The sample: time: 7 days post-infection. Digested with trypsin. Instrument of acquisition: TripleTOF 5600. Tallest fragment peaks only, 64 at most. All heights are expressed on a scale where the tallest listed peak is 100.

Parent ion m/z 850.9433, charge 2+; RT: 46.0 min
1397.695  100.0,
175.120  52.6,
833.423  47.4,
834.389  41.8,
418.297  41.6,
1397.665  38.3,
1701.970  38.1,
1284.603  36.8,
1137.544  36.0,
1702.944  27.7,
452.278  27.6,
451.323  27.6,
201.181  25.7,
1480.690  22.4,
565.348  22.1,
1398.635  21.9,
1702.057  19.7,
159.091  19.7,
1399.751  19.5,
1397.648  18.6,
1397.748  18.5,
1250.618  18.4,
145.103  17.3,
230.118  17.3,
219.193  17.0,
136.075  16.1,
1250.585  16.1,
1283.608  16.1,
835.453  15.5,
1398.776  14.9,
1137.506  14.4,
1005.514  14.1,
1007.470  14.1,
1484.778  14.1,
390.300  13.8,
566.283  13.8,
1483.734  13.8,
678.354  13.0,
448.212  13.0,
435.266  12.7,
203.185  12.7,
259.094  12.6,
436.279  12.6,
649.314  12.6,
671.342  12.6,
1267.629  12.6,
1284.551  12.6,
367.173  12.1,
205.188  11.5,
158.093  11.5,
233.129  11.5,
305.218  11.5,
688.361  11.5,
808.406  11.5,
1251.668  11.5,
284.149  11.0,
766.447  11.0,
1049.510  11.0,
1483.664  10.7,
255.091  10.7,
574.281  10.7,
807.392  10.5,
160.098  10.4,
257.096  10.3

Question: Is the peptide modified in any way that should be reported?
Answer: Yes, namely an iTRAQ 8-plex tag on the N-terminus.

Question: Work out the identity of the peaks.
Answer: y1 175.120; y3 435.266; y5 678.354; y6 807.392; y8 1007.470; y10 1283.608; b1 418.297; y1-NH3 158.093; b6-H2O 1005.514; a1 390.300

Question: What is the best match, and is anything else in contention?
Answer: [+304.2054]-LFEAEEQDLFR 0.99

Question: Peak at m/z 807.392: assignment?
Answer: The peak at m/z 807.392 belongs to y6, i.e. the last 6 residues (EQDLFR), charge 1+.

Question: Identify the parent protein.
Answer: EH domain containing 3 (EHD3, A0ABI7WSP7), residues 270 to 280.

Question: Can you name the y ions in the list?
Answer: y1, y3, y5, y6, y8 and y10.

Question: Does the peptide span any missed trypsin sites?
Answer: None.